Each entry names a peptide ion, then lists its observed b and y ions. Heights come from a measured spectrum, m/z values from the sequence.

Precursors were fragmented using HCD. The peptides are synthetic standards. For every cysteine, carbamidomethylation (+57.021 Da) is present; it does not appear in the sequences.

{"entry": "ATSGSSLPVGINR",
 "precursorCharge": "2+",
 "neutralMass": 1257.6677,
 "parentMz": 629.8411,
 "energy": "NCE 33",
 "peaks": [[173.092, 7, "b2"], [175.119, 7, "y1"], [260.124, 1, "b3"], [289.162, 5, "y2"], [317.146, 2, "b4"], [328.198, 5, "y6++"], [384.740, 1, "y7++"], [402.246, 1, "y3"], [404.178, 1, "b5"], [459.267, 9, "y4"], [491.210, 1, "b6"], [558.336, 4, "y5"], [655.389, 100, "y6"], [768.473, 13, "y7"], [800.415, 2, "b9"], [855.505, 21, "y8"], [942.537, 12, "y9"], [999.558, 14, "y10"], [1086.590, 25, "y11"], [1187.638, 1, "y12"]]}

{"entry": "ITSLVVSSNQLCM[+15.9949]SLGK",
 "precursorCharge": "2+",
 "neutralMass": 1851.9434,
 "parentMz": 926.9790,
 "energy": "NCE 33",
 "peaks": [[147.113, 51, "y1"], [204.134, 59, "y2"], [215.139, 72, "b2"], [302.171, 100, "b3"], [317.218, 32, "y3"], [415.255, 68, "b4"], [514.324, 37, "b5"], [551.286, 35, "y5"]]}

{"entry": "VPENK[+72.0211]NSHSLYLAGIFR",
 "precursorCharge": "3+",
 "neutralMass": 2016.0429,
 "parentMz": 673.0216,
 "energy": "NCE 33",
 "peaks": [[175.119, 63, "y1"], [197.128, 25, "b2"], [322.187, 10, "y2"], [326.171, 7, "b3"], [435.271, 8, "y3"], [489.736, 12, "b8++"], [492.293, 48, "y4"], [533.252, 23, "b9++"], [563.330, 83, "y5"], [588.830, 6, "y10++"], [589.794, 5, "b10++"], [632.346, 5, "y11++"], [640.330, 70, "b5"], [671.325, 5, "b11++"], [676.414, 85, "y6"], [689.367, 4, "y12++"], [789.425, 9, "y13++"], [839.477, 100, "y7"], [841.405, 5, "b7"], [846.447, 46, "y14++"], [910.968, 40, "y15++"], [952.561, 55, "y8"], [959.495, 53, "y16++"], [1039.594, 83, "y9"], [1176.652, 23, "y10"], [1263.684, 11, "y11"], [1377.727, 14, "y12"]]}

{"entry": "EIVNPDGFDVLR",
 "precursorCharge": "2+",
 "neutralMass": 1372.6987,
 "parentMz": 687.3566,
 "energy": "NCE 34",
 "peaks": [[175.119, 62, "y1"], [243.134, 51, "b2"], [288.203, 9, "y2"], [342.202, 6, "b3"], [387.271, 17, "y3"], [459.738, 23, "y8++"], [502.298, 10, "y4"], [706.388, 50, "y6"], [821.415, 17, "y7"], [918.468, 100, "y8"], [1032.511, 33, "y9"], [1131.579, 20, "y10"]]}

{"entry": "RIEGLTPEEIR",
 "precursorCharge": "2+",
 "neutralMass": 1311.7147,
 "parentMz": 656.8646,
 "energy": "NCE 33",
 "peaks": [[175.119, 54, "y1"], [270.192, 2, "b2"], [288.203, 100, "y2"], [335.698, 2, "b6++"], [384.224, 2, "b7++"], [399.235, 21, "b3"], [417.246, 15, "y3"], [569.341, 8, "b5"], [643.341, 10, "y5"], [670.388, 22, "b6"], [744.389, 5, "y6"], [896.484, 31, "b8"], [914.494, 27, "y8"], [1025.526, 96, "b9"], [1043.537, 19, "y9"], [1138.610, 13, "b10"], [1156.621, 21, "y10"]]}

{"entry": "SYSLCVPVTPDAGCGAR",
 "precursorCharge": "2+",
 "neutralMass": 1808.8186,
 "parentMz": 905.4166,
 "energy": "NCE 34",
 "peaks": [[175.119, 4, "y1"], [251.103, 5, "b2"], [303.178, 1, "y3"], [338.135, 6, "b3"], [451.219, 1, "b4"], [463.208, 1, "y4"], [502.235, 4, "y10++"], [520.230, 2, "y5"], [550.761, 1, "y11++"], [591.267, 17, "y6"], [600.296, 1, "y12++"], [611.249, 1, "b5"], [706.294, 1, "y7"], [710.318, 1, "b6"], [803.346, 13, "y8"], [904.394, 7, "y9"], [1003.463, 3, "y10"], [1100.515, 100, "y11"], [1199.584, 10, "y12"], [1359.614, 8, "y13"], [1472.698, 1, "y14"], [1559.730, 1, "y15"]]}